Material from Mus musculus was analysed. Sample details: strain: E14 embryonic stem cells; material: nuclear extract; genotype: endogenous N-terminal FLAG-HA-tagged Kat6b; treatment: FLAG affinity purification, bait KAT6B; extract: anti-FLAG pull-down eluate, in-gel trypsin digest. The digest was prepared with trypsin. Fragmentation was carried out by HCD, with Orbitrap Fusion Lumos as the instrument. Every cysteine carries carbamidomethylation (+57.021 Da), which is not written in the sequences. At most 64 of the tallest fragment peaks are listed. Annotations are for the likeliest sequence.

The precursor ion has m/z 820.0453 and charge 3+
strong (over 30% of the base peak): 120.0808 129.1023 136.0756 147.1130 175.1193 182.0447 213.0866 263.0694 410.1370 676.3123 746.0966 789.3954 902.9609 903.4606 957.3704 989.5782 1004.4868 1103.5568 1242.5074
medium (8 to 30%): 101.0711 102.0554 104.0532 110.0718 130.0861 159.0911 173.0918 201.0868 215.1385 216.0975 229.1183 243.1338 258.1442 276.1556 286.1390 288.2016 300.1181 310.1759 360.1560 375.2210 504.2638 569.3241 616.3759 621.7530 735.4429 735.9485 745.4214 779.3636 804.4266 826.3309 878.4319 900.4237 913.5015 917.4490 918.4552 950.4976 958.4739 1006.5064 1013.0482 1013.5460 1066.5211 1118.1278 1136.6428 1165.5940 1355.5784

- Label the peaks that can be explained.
  101.07 Q immonium, 102.06 E immonium, 104.05 M immonium, 110.07 H immonium, 129.10 y1-H2O, 130.09 y1-NH3, 147.11 y1, 159.09 W immonium, 258.14 y2-H2O, 276.16 y2, 286.14 IDG internal, 360.16 MID internal, 375.22 y3, 504.26 y4, 621.75 b10^2+, 676.31 y6, 789.40 y7, 826.33 b6, 900.42 y8-NH3, 917.45 y8, 957.37 b7, 1004.49 y9, 1103.56 y10, 1242.51 b10, 1355.58 b11

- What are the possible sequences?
  * WNHDCLMIDGLVSQLGDEVEK, probable, 90%

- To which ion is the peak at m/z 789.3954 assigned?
  The peak at m/z 789.3954 is assigned to y7, which represents the last 7 residues (LGDEVEK), charge 1+.

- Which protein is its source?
  Protein ELYS (Ahctf1, Q8CJF7), residues 718 to 738.

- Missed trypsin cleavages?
  The peptide contains none.